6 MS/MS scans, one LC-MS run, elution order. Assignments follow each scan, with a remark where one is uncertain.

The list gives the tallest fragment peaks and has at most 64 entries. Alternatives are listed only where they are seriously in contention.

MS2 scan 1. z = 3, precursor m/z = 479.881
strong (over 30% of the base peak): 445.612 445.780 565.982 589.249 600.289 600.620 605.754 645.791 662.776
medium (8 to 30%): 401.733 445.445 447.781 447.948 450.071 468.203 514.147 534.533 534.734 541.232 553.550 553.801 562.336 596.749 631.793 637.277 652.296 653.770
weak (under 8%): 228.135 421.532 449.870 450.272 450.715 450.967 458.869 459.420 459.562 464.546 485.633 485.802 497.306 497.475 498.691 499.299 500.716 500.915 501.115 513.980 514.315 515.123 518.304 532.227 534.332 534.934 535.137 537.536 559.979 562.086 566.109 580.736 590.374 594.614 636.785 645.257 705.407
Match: INETSQHHDDLE
Confidence: probable, 90%
Other candidates: nothing close
Modifications: none
Chemical formula: C58H88N18O25
Calculated mass: 1436.6168 Da
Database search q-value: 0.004
From protein: Vimentin (VIM, P08670)
Protein positions: 455-466
Interpreted peaks: 645.791 -> b11²⁺; 662.776 -> y11²⁺; 605.754 -> y10²⁺; 589.249 -> b10²⁺; 637.277 -> b11-NH3²⁺; 596.749 -> y10-H2O²⁺; 653.770 -> y11-H2O²⁺; 541.232 -> y9²⁺; 580.736 -> b10-NH3²⁺; 636.785 -> b11-H2O²⁺; 532.227 -> y9-H2O²⁺; 228.135 -> b2

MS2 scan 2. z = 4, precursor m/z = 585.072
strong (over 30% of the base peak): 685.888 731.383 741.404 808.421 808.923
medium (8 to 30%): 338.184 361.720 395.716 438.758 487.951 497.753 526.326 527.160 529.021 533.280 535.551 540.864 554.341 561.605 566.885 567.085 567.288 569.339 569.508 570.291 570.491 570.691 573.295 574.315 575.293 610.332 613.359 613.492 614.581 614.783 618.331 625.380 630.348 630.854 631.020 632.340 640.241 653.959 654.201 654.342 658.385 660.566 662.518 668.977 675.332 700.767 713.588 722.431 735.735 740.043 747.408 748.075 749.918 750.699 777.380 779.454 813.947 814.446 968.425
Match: RTGPPTTQQPRPSGPGPAGRPKP
Confidence: probable, 90%
Other candidates: nothing close
Modifications: none
Chemical formula: C100H165N35O30
Calculated mass: 2336.2462 Da
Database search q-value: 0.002
From protein: Synapsin-1 (SYN1, P17600)
Protein positions: 612-634
Interpreted peaks: 741.404 -> b22³⁺; 808.923 -> b16²⁺ isotope; 808.421 -> b16²⁺; 685.888 -> y14²⁺; 731.383 -> b14²⁺; 361.720 -> y7²⁺; 554.341 -> y5; 722.431 -> y7; 625.380 -> y6; 779.454 -> y8; 749.918 -> y15²⁺; 814.446 -> y16²⁺ isotope; 438.758 -> y9²⁺; 610.332 -> b6; 813.947 -> y16²⁺

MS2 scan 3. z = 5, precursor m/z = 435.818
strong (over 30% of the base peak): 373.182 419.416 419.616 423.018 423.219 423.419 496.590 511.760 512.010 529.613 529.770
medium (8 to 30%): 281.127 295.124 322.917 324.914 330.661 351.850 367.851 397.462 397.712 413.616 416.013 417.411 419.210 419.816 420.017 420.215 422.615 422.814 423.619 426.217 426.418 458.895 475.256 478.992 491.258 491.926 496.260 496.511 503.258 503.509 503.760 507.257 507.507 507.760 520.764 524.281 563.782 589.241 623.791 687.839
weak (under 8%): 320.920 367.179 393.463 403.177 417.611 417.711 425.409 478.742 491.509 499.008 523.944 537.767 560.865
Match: MRDGEVIKESKQEHKDVM[Oxidation]
Confidence: probable, 85%
Other candidates: nothing close
Modifications: oxidation on M18
Chemical formula: C89H151N27O32S2
Calculated mass: 2174.0460 Da
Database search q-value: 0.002
From protein: Glial fibrillary acidic protein (GFAP, P14136)
Protein positions: 415-432
Interpreted peaks: 373.182 -> y9³⁺; 423.219 -> precursor-CH4SO⁵⁺ isotope; 423.018 -> precursor-CH4SO⁵⁺; 529.613 -> y13³⁺; 496.590 -> y12³⁺; 423.419 -> precursor-CH4SO⁵⁺ 2nd isotope; 529.770 -> b9²⁺; 423.619 -> precursor-CH4SO⁵⁺ 3rd isotope; 589.241 -> b5; 458.895 -> y11³⁺; 520.764 -> b9-H2O²⁺; 623.791 -> y10²⁺; 687.839 -> y11²⁺; 295.124 -> b5²⁺; 403.177 -> b3

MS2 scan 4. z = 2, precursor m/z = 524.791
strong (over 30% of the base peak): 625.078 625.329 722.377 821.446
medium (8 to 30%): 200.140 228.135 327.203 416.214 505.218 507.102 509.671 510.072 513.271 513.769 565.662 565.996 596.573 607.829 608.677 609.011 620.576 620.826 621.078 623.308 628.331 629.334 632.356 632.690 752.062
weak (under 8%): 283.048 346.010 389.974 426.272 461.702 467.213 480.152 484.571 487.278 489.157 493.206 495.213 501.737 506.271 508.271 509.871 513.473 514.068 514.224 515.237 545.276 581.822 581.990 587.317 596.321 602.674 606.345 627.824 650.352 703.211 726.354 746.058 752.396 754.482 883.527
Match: unassigned

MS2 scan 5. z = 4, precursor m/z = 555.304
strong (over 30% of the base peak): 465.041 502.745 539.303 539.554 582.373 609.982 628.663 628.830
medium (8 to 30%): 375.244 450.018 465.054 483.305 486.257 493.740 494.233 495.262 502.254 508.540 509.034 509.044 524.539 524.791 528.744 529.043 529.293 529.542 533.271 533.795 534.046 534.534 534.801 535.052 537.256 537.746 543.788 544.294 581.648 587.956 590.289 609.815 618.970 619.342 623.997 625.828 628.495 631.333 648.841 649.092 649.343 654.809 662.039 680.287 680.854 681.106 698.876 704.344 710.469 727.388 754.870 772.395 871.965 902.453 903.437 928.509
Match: RNIVVKTVEM[Oxidation]RDGEVIKES
Confidence: secure, 99%
Other candidates: nothing close
Modifications: oxidation on M10
Chemical formula: C93H164N28O32S
Calculated mass: 2217.1787 Da
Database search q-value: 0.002
From protein: Glial fibrillary acidic protein (GFAP, P14136)
Protein positions: 406-424
Interpreted peaks: 539.554 -> precursor-CH4SO⁴⁺ isotope; 539.303 -> precursor-CH4SO⁴⁺; 582.373 -> b5; 710.469 -> b6; 754.870 -> y13²⁺; 619.342 -> b16³⁺; 581.648 -> b15³⁺; 654.809 -> y11²⁺; 483.305 -> b4; 704.344 -> y12²⁺; 871.965 -> b15²⁺; 590.289 -> y10²⁺; 928.509 -> b16²⁺; 662.039 -> b17³⁺

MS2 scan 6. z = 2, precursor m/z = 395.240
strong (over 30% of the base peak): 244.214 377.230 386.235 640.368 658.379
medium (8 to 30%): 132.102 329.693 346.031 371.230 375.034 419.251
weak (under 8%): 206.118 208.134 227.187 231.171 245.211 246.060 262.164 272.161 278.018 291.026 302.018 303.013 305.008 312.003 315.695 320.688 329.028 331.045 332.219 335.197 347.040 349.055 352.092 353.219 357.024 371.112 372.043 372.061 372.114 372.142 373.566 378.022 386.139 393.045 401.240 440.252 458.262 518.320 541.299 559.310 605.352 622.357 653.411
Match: LASVSTVL
Confidence: secure, 98%
Other candidates: nothing close
Modifications: none
Chemical formula: C35H64N8O12
Calculated mass: 788.4644 Da
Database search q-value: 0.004
From protein: Hemoglobin subunit alpha (HBA1, P69905)
Protein positions: 130-137
Interpreted peaks: 658.379 -> b7; 640.368 -> b7-H2O; 386.235 -> precursor-H2O²⁺; 419.251 -> y4; 132.102 -> y1; 371.230 -> b4; 559.310 -> b6; 231.171 -> y2; 332.219 -> y3; 353.219 -> b4-H2O; 458.262 -> b5; 401.240 -> y4-H2O; 541.299 -> b6-H2O; 518.320 -> y5; 440.252 -> b5-H2O; 605.352 -> y6; 272.161 -> b3

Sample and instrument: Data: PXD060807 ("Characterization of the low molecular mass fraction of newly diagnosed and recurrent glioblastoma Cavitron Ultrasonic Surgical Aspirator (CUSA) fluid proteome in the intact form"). The sample was prepared from Homo sapiens. These are peptides measured without any protease digest. The experiment used LTQ Orbitrap Elite as its mass spectrometer.